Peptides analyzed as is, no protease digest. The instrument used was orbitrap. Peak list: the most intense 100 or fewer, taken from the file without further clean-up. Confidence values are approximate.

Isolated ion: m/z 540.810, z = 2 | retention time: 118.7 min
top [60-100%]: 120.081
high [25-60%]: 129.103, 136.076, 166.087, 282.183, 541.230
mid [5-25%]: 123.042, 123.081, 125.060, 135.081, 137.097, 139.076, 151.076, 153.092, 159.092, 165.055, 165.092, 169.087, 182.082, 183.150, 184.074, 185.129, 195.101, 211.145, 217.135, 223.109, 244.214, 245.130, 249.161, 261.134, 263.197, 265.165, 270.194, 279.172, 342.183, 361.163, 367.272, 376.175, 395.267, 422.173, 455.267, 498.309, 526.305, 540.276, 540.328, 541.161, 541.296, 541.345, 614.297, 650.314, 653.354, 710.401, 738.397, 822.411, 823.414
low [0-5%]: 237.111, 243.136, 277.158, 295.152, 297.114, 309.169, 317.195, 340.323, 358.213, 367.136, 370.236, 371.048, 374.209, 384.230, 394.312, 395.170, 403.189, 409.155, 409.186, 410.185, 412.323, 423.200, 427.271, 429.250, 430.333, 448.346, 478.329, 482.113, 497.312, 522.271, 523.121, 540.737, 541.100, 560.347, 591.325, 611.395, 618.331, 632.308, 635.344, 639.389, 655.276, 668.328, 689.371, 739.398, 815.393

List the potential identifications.
LYPFPLALF
Certainty: 0.98
Next best: nothing close

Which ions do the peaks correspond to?
120.081	immonium F
166.087	y1
136.076	immonium Y
282.183	internal PLA
249.161	a2
526.305	internal PFPLA
395.267	internal PLAL
455.267	internal PFPL
279.172	y2
342.183	internal PFP
277.158	b2
639.389	internal PFPLAL
358.213	internal FPL
618.331	b5
429.250	internal FPLA
374.209	b3
560.347	y5

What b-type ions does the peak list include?
b2, b3 and b5.

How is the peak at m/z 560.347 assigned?
m/z 560.347: y5, the last 5 residues (PLALF), charge 1+.

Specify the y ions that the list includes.
y1, y2 and y5.

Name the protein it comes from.
Transmembrane protein 41B (TMEM41B, Q5BJD5), residues 142 to 150.